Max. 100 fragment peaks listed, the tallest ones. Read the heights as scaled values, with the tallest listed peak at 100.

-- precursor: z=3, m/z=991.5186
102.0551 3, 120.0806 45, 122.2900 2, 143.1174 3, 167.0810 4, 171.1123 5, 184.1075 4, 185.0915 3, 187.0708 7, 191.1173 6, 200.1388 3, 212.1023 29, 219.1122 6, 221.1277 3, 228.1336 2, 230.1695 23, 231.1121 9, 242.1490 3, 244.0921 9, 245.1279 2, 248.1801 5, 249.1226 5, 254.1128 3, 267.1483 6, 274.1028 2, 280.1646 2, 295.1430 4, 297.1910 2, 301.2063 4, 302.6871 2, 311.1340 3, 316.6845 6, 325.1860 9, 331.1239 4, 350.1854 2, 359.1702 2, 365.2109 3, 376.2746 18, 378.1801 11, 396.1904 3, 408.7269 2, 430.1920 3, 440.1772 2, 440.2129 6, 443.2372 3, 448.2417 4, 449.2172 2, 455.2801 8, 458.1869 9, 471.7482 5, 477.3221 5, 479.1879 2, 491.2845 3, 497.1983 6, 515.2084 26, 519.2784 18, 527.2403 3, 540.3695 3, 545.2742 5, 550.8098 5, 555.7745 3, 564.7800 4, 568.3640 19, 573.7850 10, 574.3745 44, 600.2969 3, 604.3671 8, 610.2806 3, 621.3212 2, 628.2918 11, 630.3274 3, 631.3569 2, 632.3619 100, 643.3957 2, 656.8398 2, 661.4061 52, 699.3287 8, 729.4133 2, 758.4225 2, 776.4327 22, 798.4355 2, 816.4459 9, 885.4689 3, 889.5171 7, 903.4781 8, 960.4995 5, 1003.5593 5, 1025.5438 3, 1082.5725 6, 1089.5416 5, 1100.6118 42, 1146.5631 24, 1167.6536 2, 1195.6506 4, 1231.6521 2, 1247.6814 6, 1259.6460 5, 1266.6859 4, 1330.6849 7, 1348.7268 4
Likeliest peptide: [+229.1629]-AM[+15.9949]ALPSSGEGLAFFTFPNIDSPTK[+229.1629] 99%
Mods: a TMT 6/10/11-plex tag on the N-terminus, oxidation on M2 and a TMT 6/10/11-plex tag on K24 | Calculated mass: 2971.5407 Da | Mass error: -2.3 ppm | Protein: Heme oxygenase 1 (Hmox1, P14901) | Location: 154-177 | Precursor neutral mass: 2971.534 Da
Peak identities:
102.0551  E immonium
120.0806  F immonium
143.1174  internal GL-CO
167.0810  internal PS-H2O
171.1123  internal GL
184.1075  internal PN-CO
185.0915  internal PS
187.0708  internal GE
191.1173  internal AF-CO
200.1388  internal NI-CO
212.1023  internal PN
219.1122  internal AF
221.1277  internal FT-CO
228.1336  internal NI
230.1695  whole tag
231.1121  internal FT-H2O
242.1490  internal GLA
244.0921  internal GEG
245.1279  internal FP
249.1226  internal FT
267.1483  internal FF-CO
274.1028  internal SGE
295.1430  internal FF
301.2063  b1+
325.1860  internal PNI
331.1239  internal SGEG
359.1702  internal FPN
376.2746  y1+
378.1801  internal FFT-H2O
396.1904  internal FFT
430.1920  internal NIDS
440.2129  internal PNID
448.2417  b2+
455.2801  b3-CH4SO+
458.1869  internal PSSGE
477.3221  y2+
491.2845  a3+
515.2084  internal PSSGEG
519.2784  b3+
550.8098  y8++
568.3640  b4-CH4SO+
574.3745  y3+
604.3671  a4+
632.3619  b4+
643.3957  y4-H2O+
661.4061  y4+
729.4133  b5+
758.4225  y5-H2O+
776.4327  y5+
798.4355  b6-H2O+
816.4459  b6+
885.4689  b7-H2O+
889.5171  y6+
903.4781  b7+
960.4995  b8+
1003.5593  y7+
1025.5438  b9-CH4SO+
1089.5416  b9+
1100.6118  y8+
1146.5631  b10+
1195.6506  b11-CH4SO+
1231.6521  a11+
1247.6814  y9+
1259.6460  b11+
1266.6859  b12-CH4SO+
1330.6849  b12+
1348.7268  y10+

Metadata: The sample was prepared from Mus musculus. Conditions of this sample: material: primary lung fibroblasts; tmt channels: control, hypoosmotic, hyperosmotic, low temperature, high temperature (duplicates) mixed in one run. The peptides result from digestion with trypsin. These are HCD spectra acquired on Q Exactive.